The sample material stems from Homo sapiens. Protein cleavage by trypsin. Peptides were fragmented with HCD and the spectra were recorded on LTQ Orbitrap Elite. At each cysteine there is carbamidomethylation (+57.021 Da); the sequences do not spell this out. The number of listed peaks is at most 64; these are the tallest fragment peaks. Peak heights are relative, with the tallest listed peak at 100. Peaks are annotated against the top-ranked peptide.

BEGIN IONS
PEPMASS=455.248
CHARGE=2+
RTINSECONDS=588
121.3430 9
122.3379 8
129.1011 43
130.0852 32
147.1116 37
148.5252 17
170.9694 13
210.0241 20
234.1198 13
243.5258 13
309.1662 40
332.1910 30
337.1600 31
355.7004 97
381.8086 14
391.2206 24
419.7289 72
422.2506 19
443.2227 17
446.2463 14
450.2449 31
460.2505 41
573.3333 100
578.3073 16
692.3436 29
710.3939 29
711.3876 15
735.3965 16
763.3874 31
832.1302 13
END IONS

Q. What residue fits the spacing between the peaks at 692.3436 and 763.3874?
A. The distance between the peaks is 71.0438, which fits the residue mass of alanine (A), 71.0371.

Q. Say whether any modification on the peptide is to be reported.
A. No, there is none to report.

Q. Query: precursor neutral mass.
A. The value is 908.481 Da, the product of (m/z − 1.00728) and 2.

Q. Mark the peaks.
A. y1+ = 147.11; y4+ = 332.19; y5+ = 460.25; y6+ = 573.33; y7+ = 710.39; y7++ = 355.70; y8++ = 391.22; y9++ = 419.73; b4+ = 337.16; b5+ = 450.24; b6+ = 578.31; b8+ = 692.34; b9+ = 763.39; y1-H2O+ = 129.10; y1-NH3+ = 130.09; y5-NH3+ = 443.22; b7-H2O++ = 309.17; a5+ = 422.25; p-H2O++ = 446.25

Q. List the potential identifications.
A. AGAHLQGGAK (99%)